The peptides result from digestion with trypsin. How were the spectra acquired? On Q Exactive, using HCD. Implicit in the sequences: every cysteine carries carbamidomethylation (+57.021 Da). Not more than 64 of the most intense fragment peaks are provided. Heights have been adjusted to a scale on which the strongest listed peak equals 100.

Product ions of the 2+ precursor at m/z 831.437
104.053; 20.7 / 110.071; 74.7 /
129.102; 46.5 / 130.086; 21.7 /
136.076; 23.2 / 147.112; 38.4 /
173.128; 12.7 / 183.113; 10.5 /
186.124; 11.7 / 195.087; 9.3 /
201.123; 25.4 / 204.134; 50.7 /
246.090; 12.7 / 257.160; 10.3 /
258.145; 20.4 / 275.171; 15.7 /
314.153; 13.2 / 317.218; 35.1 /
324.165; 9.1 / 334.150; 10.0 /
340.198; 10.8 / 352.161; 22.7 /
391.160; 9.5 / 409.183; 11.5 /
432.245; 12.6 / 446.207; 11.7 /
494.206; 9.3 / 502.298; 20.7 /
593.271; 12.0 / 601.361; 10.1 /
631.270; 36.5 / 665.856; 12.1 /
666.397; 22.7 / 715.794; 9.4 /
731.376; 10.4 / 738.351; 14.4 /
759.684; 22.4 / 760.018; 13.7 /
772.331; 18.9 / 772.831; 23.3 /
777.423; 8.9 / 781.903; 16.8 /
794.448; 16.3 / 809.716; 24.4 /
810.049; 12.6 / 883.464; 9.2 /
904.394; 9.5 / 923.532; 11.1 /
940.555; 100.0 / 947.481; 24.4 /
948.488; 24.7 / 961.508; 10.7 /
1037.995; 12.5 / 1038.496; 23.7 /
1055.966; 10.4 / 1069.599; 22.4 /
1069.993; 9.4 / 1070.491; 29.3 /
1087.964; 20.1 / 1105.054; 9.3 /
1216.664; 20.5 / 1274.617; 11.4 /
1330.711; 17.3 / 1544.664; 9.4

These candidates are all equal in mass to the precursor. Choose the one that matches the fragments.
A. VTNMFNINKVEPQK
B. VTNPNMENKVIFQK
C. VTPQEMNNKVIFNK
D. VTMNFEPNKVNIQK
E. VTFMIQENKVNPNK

Answer: D
How many b and y ions match? 9 for A, 5 for B, 4 for C, 15 for D and 4 for E.

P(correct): 0.99
What each peak is: 104.053 = Imm-M | 129.102 = y1-H2O | 130.086 = y1-NH3 | 147.112 = y1 | 173.128 = a2 | 183.113 = b2-H2O | 201.123 = b2 | 257.160 = y2-H2O | 258.145 = y2-NH3 | 275.171 = y2 | 314.153 = b3-H2O | 340.198 = internal PNK | 391.160 = internal NFE | 446.207 = b4 | 494.206 = internal TMNF | 502.298 = y4 | 593.271 = b5 | 601.361 = y5 | 665.856 = y11++ | 731.376 = y12++ | 781.903 = y13++ | 923.532 = y8-NH3 | 940.555 = y8 | 1069.599 = y9 | 1216.664 = y10 | 1274.617 = b11 | 1330.711 = y11